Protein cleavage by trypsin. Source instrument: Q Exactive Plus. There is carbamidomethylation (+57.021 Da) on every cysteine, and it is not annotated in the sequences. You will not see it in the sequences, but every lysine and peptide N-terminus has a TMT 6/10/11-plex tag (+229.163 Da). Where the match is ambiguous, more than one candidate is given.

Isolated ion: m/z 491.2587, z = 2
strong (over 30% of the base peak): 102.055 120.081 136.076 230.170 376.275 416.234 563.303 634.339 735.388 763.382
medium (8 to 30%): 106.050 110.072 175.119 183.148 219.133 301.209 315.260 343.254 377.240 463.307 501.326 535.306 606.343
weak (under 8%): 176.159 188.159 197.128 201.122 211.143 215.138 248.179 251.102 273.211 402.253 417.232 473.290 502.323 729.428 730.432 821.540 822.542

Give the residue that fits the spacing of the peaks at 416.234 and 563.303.
A gap of 147.069 fits phenylalanine (F), residue mass 147.068.

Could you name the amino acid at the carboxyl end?
Serine, i.e. S.

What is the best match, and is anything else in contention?
ADFAEIS
Conf.: firm

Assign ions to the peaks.
immonium E (102.055); y1 (106.050); immonium F (120.081); y2-H2O (201.122); y2 (219.133); intact tag (230.170); a1 (273.211); b1 (301.209); b2 (416.234); a3 (535.306); b3 (563.303); a4 (606.343); b4 (634.339); a5 (735.388); b5 (763.382)

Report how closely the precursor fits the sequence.
The theoretical value, m/z 491.2582, yields a relative error of +1.1 ppm.

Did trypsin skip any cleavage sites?
Missed cleavages: none.